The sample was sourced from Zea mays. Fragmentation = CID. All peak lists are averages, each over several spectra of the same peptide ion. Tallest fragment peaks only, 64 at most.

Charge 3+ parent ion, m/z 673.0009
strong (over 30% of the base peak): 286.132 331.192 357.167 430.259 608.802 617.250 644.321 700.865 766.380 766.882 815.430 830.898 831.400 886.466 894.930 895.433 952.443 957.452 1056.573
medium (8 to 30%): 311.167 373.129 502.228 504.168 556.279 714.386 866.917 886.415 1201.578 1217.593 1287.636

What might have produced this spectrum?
{"LDGAEMLAC(+57.02)GLATHFVPSK": 0.99}

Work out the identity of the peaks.
| m/z | ion |
|---|---|
| 286.13 | b3 |
| 331.19 | y3 |
| 357.17 | b4 |
| 373.13 | int DGAE |
| 430.26 | y4 |
| 608.80 | y11²⁺ |
| 617.25 | b6 |
| 644.32 | y12²⁺ |
| 700.87 | y13²⁺ |
| 714.39 | y6 |
| 766.38 | y14²⁺ |
| 766.88 | y14²⁺ 13C |
| 815.43 | y7 |
| 830.90 | y15²⁺ |
| 831.40 | y15²⁺ 13C |
| 886.42 | y17-NH3²⁺ |
| 886.47 | y8 |
| 894.93 | y17²⁺ |
| 895.43 | y17²⁺ 13C |
| 952.44 | y18²⁺ |
| 1056.57 | y10 |
| 1287.64 | y12 |

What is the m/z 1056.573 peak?
The annotation at m/z 1056.573 is y10, which stands for the last 10 residues (GLATHFVPSK), charge 1+.